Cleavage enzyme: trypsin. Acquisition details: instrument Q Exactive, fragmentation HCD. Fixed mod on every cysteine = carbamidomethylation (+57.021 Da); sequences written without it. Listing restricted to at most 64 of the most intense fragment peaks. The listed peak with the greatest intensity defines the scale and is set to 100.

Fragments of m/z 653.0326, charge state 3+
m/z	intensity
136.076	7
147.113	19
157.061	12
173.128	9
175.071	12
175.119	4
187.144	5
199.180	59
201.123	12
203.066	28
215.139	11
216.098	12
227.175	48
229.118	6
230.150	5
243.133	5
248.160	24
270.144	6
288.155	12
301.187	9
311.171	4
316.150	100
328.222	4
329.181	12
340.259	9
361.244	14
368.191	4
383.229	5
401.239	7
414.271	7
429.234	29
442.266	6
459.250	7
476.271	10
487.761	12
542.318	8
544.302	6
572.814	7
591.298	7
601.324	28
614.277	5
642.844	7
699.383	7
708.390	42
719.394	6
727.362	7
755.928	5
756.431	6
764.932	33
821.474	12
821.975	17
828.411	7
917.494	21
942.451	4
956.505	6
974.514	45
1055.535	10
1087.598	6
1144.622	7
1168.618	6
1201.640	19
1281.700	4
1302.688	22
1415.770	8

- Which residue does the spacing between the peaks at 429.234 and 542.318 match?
  Taking the difference yields 113.084, in agreement with leucine or isoleucine (L/I), residue mass 113.084.

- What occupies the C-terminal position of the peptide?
  Lysine, symbol K.

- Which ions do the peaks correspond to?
  147.113 = y1, 248.160 = y2, 361.244 = y3, 476.271 = y4, 591.298 = y5, 719.394 = y6, 917.494 = y8, 459.250 = y8 2+, 974.514 = y9, 487.761 = y9 2+, 1087.598 = y10, 544.302 = y10 2+, 1144.622 = y11, 572.814 = y11 2+, 1201.640 = y12, 601.324 = y12 2+, 1302.688 = y13, 1415.770 = y14, 708.390 = y14 2+, 764.932 = y15 2+, 821.474 = y16 2+, 203.066 = b2, 316.150 = b3, 429.234 = b4, 542.318 = b5, 230.150 = y2-H2O, 956.505 = y9-H2O, 642.844 = y13-H2O 2+, 699.383 = y14-H2O 2+, 755.928 = y15-H2O 2+, 175.071 = a2, 288.155 = a3, 401.239 = a4, 187.144 = internal LT-CO, 199.180 = internal II-CO, 201.123 = internal DI-CO, 215.139 = internal LT, 216.098 = internal TGG, 227.175 = internal II, 229.118 = internal DI, 328.222 = internal ILT, 329.181 = internal LTGG, 340.259 = internal III, 756.431 = y15-H2O 2+ M+1, 821.975 = y16 2+ M+1

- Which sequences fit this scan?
  SDIIILTGGLGPTKDDLTK
Estimated confidence: very strong, 99%

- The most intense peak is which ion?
  The m/z 316.150 peak is b3, meaning the first 3 residues (SDI), charge 1+.